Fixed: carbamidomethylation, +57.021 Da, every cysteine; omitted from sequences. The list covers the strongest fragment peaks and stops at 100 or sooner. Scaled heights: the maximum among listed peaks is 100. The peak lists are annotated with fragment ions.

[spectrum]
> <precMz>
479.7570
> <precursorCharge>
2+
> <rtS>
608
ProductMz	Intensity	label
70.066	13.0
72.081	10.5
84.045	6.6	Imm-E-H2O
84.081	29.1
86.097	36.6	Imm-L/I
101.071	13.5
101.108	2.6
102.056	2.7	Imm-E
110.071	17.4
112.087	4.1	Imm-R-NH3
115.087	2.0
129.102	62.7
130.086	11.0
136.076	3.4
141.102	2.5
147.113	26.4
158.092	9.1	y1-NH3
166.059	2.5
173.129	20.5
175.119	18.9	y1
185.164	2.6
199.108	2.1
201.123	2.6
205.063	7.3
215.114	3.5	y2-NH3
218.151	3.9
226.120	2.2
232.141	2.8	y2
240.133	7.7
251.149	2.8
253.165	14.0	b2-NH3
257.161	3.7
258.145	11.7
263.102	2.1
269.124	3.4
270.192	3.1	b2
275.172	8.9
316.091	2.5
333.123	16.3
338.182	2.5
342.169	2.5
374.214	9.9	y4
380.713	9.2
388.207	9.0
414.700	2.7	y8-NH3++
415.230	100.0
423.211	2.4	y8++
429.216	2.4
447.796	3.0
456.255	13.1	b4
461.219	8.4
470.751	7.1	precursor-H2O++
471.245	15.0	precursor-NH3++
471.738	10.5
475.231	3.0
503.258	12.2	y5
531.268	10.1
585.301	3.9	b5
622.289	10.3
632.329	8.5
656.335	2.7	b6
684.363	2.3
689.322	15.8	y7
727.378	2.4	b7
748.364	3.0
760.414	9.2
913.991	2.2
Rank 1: IRADEAAGR (99%)
Formula: C38H67N15O14 | Explained intensity: 28% | Backbone bonds with an ion: 7 of 8 | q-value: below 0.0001

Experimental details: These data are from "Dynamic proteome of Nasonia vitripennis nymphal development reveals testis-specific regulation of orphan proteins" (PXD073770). The biological material was derived from Nasonia vitripennis. Protease for the digest: trypsin. Mass spectrometer: Q Exactive HF.